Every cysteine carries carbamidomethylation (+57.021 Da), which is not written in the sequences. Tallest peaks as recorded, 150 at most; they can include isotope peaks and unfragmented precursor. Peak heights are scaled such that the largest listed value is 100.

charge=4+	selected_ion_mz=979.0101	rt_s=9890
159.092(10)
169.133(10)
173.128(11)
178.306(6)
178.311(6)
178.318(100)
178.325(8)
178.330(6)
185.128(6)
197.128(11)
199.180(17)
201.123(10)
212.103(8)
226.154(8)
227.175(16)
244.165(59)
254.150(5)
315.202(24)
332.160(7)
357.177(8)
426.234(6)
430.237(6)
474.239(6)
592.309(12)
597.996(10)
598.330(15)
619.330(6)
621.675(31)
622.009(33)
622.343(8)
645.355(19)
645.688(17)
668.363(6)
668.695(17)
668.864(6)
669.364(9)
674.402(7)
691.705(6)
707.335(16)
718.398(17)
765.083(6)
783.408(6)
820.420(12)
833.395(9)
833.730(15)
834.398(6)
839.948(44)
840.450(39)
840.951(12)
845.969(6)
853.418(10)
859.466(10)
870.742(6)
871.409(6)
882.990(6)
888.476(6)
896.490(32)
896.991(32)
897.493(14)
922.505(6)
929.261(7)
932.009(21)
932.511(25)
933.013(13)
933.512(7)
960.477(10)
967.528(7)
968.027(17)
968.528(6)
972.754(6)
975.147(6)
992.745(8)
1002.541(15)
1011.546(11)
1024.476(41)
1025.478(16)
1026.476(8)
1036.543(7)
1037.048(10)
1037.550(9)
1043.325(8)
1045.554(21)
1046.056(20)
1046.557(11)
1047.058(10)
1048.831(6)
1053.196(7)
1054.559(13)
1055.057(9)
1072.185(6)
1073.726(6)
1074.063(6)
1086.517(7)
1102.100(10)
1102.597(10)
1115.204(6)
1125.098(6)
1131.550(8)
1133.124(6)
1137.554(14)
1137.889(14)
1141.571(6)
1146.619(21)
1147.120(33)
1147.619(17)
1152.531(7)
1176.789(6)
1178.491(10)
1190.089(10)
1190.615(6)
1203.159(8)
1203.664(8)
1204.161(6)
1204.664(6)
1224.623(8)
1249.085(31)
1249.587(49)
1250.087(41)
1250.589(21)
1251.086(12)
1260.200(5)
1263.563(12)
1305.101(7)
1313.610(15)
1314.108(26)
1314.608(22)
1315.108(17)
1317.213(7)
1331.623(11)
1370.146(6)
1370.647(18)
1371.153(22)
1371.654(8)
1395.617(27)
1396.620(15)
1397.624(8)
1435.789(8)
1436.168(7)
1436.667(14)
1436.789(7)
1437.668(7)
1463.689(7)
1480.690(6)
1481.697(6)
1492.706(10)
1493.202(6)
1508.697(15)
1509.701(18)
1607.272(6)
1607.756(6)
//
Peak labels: imm(W) 159.092, internal SL-CO 173.128, internal LA 185.128, a2 199.180, internal SL 201.123, y2-H2O 226.154, b2 227.175, y2 244.165, y3 315.202, internal YAP 332.160, internal LDQ 357.177, y5 592.309, b16³⁺ 597.996, b16³⁺ M+1 598.330, b11²⁺ 619.330, b17³⁺ 621.675, b17³⁺ M+1 622.009, b17³⁺ M+2 622.343, b18³⁺ 645.355, b18³⁺ M+1 645.688, b12²⁺ 668.864, b12²⁺ M+1 669.364, y6 707.335, b13²⁺ 718.398, y7 820.420, b15²⁺ 839.948, b15²⁺ M+1 840.450, b15²⁺ M+2 840.951, b16²⁺ 896.490, b16²⁺ M+1 896.991, b16²⁺ M+2 897.493, b17²⁺ 932.009, b17²⁺ M+1 932.511, b17²⁺ M+2 933.013, b17²⁺ M+3 933.512, y9-CH4SO 960.477, b18²⁺ 967.528, y9 1024.476, y9 M+1 1025.478, y9 M+2 1026.476, b20-H2O²⁺ 1045.554, b20-H2O²⁺ M+1 1046.056, b20-H2O²⁺ M+2 1046.557, b20-H2O²⁺ M+3 1047.058, b20²⁺ 1054.559, b20²⁺ M+1 1055.057, b21-H2O²⁺ 1102.100, b21-H2O²⁺ M+1 1102.597, b22²⁺ 1146.619, b22²⁺ M+1 1147.120, b22²⁺ M+2 1147.619, y10 1152.531, b23²⁺ 1203.159, b23²⁺ M+1 1203.664, b23²⁺ M+2 1204.161, b23²⁺ M+3 1204.664, y11-NH3 1263.563, b25²⁺ 1317.213, y12-CH4SO 1331.623, y12 1395.617, y12 M+1 1396.620, y12 M+2 1397.624, b13 1435.789, b13 M+1 1436.789, y13 1508.697, y13 M+1 1509.701
Sequences that fit:
1. LLAEKDRPQADVVWGLAASSLAILDQQGM(+15.99)LDNYAPK (99%)
Error: +0.6 ppm | Share of listed intensity explained: 53% | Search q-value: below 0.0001

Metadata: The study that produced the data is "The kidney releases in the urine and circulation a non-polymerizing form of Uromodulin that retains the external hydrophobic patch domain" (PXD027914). Conditions of this sample: organism: Homo sapiens; method: Orbitrap Fusion Lumos, trypsin digest, EThcD. The peptides result from digestion with trypsin. Ion dissociation was performed by HCD.